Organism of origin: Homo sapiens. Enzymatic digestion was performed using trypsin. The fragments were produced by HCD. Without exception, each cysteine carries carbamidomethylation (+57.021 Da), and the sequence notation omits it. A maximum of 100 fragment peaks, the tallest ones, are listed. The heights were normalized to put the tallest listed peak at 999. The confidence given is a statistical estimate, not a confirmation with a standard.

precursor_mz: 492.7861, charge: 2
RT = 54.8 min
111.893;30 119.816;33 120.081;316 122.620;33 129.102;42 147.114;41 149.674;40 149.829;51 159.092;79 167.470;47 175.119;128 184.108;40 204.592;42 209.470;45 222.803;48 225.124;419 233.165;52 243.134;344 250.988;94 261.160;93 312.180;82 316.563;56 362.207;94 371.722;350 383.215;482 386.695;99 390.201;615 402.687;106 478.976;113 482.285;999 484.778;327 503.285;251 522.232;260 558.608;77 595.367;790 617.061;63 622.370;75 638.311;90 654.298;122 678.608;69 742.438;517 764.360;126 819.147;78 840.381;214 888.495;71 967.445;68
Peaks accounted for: y1 = 175.12, y2 = 312.18, y3 = 383.22, y4 = 482.29, y5 = 595.37, y6 = 742.44, y6^2 = 371.72, b2 = 243.13, b3 = 390.20, b4 = 503.29, b2-H2O = 225.12, a3 = 362.21, internal-IF-CO = 233.17, internal-IF = 261.16, imm. F = 120.08
Shortlist:
1. [Acetyl]-SIFLVAHR	0.99
Elemental formula: C46H73N13O11 | Calculated mass: 983.5553 Da | Precursor mass error: +2.4 ppm | Observed mass: 983.558 Da | Order taken from the database: S1-I2